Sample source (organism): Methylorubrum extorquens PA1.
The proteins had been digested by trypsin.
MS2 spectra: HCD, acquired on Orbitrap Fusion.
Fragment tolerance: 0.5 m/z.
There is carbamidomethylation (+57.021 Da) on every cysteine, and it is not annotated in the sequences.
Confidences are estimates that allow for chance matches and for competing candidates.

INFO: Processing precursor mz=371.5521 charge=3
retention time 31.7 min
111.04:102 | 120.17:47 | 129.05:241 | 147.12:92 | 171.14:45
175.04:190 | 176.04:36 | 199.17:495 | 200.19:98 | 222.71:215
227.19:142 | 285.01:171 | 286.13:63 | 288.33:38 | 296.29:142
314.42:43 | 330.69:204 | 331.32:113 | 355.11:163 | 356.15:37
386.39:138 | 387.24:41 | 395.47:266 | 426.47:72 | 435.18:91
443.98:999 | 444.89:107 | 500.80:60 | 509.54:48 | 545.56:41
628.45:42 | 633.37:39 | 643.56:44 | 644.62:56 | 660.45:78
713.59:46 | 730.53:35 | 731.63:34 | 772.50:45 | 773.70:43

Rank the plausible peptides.
1. LLPESELRR - 0.99

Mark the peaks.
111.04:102 unassigned | 120.17:47 unassigned | 129.05:241 unassigned | 147.12:92 unassigned | 171.14:45 unassigned
175.04:190 y_1 | 176.04:36 unassigned | 199.17:495 a_2 | 200.19:98 unassigned | 222.71:215 y_3 2+
227.19:142 b_2 or b_4 2+ | 285.01:171 unassigned | 286.13:63 unassigned | 288.33:38 unassigned | 296.29:142 a_3 or y_7 3+
314.42:43 unassigned | 330.69:204 y_5 2+ | 331.32:113 y_2 | 355.11:163 unassigned | 356.15:37 unassigned
386.39:138 y_6-H2O 2+ | 387.24:41 unassigned | 395.47:266 y_6 2+ | 426.47:72 unassigned | 435.18:91 unassigned
443.98:999 y_7 2+ | 444.89:107 unassigned | 500.80:60 unassigned | 509.54:48 unassigned | 545.56:41 unassigned
628.45:42 unassigned | 633.37:39 unassigned | 643.56:44 unassigned | 644.62:56 unassigned | 660.45:78 y_5
713.59:46 unassigned | 730.53:35 unassigned | 731.63:34 unassigned | 772.50:45 unassigned | 773.70:43 unassigned

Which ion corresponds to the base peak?
The peak at m/z 443.98 is the ion y_7 2+, which here means the last 7 residues (PESELRR), charge 2+.

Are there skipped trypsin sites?
The number of missed sites is 1: after R8.